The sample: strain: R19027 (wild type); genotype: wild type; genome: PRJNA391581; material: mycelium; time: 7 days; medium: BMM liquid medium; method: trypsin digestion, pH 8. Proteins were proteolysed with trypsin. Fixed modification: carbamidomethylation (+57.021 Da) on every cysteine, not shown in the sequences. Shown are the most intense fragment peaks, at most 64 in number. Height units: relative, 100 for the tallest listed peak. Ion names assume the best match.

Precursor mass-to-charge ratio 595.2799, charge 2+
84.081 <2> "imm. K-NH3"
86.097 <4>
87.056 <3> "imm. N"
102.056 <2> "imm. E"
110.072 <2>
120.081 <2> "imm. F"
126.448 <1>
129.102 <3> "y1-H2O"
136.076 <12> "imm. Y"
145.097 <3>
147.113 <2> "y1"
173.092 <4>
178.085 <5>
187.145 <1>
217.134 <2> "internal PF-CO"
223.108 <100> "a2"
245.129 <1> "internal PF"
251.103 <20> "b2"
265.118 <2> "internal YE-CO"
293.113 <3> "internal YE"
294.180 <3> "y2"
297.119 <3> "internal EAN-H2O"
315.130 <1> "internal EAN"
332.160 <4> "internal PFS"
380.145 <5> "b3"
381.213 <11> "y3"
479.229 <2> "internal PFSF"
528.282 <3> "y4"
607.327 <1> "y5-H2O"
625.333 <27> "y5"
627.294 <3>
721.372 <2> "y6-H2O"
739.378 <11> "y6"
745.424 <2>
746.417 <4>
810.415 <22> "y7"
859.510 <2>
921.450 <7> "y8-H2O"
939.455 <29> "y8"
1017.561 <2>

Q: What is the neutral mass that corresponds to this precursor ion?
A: 1188.545 Da; that is (m/z − 1.00728) times 2.

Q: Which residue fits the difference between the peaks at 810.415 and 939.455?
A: The residue matching the gap of 129.040 is glutamate (E), residue mass 129.043.

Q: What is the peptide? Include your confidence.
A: {"SYEANPFSFK": "99%"}

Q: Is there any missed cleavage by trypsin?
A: None were missed.

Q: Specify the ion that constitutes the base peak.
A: Ion a2 is the peak at m/z 223.108: the first 2 residues (SY), charge 1+, minus CO.

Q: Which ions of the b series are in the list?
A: b2 and b3.